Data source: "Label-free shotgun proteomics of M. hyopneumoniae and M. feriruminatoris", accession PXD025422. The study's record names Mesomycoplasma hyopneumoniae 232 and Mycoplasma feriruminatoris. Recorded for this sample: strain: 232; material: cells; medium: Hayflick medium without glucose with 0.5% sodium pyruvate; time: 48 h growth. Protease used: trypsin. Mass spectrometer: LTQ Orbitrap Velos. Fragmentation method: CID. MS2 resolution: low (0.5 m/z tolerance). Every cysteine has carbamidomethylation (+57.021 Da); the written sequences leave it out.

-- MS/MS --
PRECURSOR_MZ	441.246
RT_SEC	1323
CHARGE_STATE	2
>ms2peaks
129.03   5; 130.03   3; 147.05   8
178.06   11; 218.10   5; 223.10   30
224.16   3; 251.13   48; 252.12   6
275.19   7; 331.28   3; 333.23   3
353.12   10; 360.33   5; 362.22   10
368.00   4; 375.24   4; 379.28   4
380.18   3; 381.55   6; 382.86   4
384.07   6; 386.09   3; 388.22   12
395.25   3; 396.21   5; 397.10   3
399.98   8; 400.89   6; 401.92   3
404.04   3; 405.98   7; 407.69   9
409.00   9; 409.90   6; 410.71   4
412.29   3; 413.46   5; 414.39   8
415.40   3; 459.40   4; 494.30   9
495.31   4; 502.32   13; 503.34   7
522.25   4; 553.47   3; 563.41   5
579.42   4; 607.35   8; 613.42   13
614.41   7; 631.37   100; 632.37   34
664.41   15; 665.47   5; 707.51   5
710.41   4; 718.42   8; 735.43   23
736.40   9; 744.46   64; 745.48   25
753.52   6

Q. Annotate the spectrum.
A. 147.05: y1, 218.10: y2, 275.19: y3, 388.22: y4, 502.32: y5, 631.37: y6, 744.46: y7, 251.13: b2, 494.30: b4, 607.35: b5, 664.41: b6, 735.43: b7, 613.42: y6-18, 362.22: b3-18, 718.42: b7-17, 223.10: a2, 495.31: b4 M+1, 632.37: y6 M+1, 665.47: b6 M+1, 736.40: b7 M+1, 745.48: y7 M+1

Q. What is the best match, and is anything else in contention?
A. HLENLGAK
Reliability: 0.99

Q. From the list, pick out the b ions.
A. b2, b4, b5, b6 and b7.

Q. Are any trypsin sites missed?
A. None were missed.